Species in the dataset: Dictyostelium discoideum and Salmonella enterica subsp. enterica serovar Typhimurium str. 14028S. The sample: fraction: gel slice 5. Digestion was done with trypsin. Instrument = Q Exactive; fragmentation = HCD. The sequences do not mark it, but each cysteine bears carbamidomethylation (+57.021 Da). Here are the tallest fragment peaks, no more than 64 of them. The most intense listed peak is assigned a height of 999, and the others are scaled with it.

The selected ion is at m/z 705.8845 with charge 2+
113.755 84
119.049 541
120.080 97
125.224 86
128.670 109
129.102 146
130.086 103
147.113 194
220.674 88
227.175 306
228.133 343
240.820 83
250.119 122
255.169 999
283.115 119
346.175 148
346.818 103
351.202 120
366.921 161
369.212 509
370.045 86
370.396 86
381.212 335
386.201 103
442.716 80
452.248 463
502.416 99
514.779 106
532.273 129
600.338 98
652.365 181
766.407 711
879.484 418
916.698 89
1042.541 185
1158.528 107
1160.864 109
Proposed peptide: [Formyl]-LLNYINSIASFK [fairly confident]
Modified residues: formylation on the N-terminus
Formula: C66H103N15O19
Precursor error: -0.7 ppm
Cleavages seen: 8 of 11
Protein's organism: Dictyostelium discoideum
Order not shown by the fragments: L1-L2, S7-I8, S10-F11
Marked peaks:
120.080 imm(F)
129.102 y1-H2O+
130.086 y1-NH3+
147.113 y1+
227.175 a2+
228.133 internal-LN
255.169 b2+
351.202 b3-H2O+
369.212 b3+
381.212 y3+
386.201 internal-NSIA
452.248 y4+
532.273 b4+
652.365 y6+
766.407 y7+
879.484 y8+
1042.541 y9+